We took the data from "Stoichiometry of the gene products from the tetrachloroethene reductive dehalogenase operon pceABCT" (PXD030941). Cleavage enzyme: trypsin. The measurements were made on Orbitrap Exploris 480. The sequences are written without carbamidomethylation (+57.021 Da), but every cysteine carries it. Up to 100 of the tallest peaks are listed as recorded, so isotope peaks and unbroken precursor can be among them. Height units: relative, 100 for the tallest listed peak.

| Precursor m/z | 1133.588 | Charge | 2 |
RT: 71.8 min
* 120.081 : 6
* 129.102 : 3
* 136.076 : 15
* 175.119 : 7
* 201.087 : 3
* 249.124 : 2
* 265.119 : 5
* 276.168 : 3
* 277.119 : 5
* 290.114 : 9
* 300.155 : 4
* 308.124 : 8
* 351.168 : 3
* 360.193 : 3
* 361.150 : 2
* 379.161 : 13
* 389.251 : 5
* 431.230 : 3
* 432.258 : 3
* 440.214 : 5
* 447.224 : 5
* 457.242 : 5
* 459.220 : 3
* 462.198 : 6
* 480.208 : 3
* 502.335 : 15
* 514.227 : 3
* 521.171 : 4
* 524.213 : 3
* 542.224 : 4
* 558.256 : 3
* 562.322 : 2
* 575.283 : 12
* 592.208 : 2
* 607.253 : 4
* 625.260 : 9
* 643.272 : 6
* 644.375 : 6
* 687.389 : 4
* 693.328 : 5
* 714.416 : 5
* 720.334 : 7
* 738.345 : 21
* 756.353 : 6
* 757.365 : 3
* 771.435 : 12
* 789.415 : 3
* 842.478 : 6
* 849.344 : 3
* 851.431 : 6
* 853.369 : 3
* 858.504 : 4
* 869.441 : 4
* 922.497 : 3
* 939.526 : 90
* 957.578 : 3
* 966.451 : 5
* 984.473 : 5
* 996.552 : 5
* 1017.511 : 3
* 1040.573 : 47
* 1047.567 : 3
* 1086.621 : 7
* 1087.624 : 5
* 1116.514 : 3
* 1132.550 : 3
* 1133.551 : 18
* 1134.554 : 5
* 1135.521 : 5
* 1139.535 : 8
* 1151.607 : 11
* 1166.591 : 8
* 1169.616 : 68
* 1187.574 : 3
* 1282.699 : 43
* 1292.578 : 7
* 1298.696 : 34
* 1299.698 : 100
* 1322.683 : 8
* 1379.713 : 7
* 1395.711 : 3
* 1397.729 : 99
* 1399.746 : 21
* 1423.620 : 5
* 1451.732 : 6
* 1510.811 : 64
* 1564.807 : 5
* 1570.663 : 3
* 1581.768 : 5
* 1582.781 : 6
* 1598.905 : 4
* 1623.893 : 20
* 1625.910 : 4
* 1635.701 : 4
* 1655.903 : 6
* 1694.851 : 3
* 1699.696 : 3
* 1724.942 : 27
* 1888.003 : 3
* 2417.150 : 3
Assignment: GSYAYTLIDIETPAGPDIITR
Probability: 0.99
Could also be: n/a
Mods: none | Formula: C102H160N24O34 | Calculated monoisotopic mass: 2265.1529 Da | Share of listed intensity explained: 61% | Bond coverage: 17 of 20 | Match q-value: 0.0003 | Residues the ladder does not order: G1-Y3, P16-D17
Peak labels: 175.12 = y1, 276.17 = y2, 389.25 = y3, 502.34 = y4, 714.42 = y6, 771.44 = y7, 842.48 = y8, 939.53 = y9, 1040.57 = y10, 1169.62 = y11, 1282.70 = y12, 1397.73 = y13, 1510.81 = y14, 1623.89 = y15, 1724.94 = y16, 1888.00 = y17, 308.12 = b3, 379.16 = b4, 542.22 = b5, 643.27 = b6, 756.35 = b7, 869.44 = b8, 984.47 = b9, 922.50 = y9-NH3, 1151.61 = y11-H2O, 1379.71 = y13-H2O, 290.11 = b3-H2O, 361.15 = b4-H2O, 524.21 = b5-H2O, 625.26 = b6-H2O, 738.35 = b7-H2O, 851.43 = b8-H2O, 966.45 = b9-H2O, 351.17 = a4, 514.23 = a5, 265.12 = internal YT, 136.08 = imm Y